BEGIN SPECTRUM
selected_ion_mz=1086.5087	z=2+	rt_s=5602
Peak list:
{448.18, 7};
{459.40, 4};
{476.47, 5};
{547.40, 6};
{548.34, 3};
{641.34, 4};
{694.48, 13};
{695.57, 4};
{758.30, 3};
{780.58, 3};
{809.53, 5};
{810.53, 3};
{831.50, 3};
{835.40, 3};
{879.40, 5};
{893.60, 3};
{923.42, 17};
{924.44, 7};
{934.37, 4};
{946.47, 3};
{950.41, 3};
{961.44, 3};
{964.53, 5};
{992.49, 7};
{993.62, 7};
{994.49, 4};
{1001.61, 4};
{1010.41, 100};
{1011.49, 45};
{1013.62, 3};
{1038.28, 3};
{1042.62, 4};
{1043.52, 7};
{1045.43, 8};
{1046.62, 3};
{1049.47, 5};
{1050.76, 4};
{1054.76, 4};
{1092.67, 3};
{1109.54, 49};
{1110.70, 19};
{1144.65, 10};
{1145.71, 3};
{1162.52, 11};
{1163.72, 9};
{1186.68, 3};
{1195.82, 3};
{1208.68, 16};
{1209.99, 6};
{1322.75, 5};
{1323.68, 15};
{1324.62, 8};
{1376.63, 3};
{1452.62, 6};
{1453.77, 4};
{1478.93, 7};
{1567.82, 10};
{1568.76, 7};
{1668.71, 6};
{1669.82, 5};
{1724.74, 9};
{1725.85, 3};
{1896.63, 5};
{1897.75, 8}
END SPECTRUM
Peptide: GILGYTDEDVVSNDFVGDTR
ID confidence: very strong
Could also be: n/a
Chemical formula: C93H142N24O36
Theoretical neutral mass: 2171.0019 Da
Precursor mass error: +0.5 ppm
Intensity explained: 74%
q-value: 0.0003
Measured neutral mass: 2171.003 Da
Order taken from the database: G1-I2, L3-Y5, N13-D14, G17-R20
Peak assignments: 448.18 -> y4, 547.40 -> y5, 548.34 -> y5 13C, 694.48 -> y6, 695.57 -> y6 13C, 831.50 -> b8-H2O, 923.42 -> y8, 924.44 -> y8 13C, 946.47 -> b9-H2O, 964.53 -> b9, 1001.61 -> y18++, 1010.41 -> y9, 1011.49 -> y9 13C, 1045.43 -> b10-H2O, 1046.62 -> b10-H2O 13C, 1109.54 -> y10, 1110.70 -> y10 13C, 1144.65 -> b11-H2O, 1145.71 -> b11-H2O 13C, 1162.52 -> b11, 1208.68 -> y11, 1323.68 -> y12, 1324.62 -> y12 13C, 1452.62 -> y13, 1453.77 -> y13 13C, 1567.82 -> y14, 1568.76 -> y14 13C, 1668.71 -> y15, 1669.82 -> y15 13C, 1724.74 -> b16, 1725.85 -> b16 13C

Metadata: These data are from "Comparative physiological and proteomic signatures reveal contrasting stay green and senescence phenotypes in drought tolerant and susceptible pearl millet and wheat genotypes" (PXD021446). The study's record names Triticum aestivum and [Pennisetum] glaucum subsp. monodii. Enzymatic digestion was performed using trypsin. Run on LTQ Orbitrap Elite, fragmented with CID. Fragment masses are of low resolution, good to about 0.5 m/z.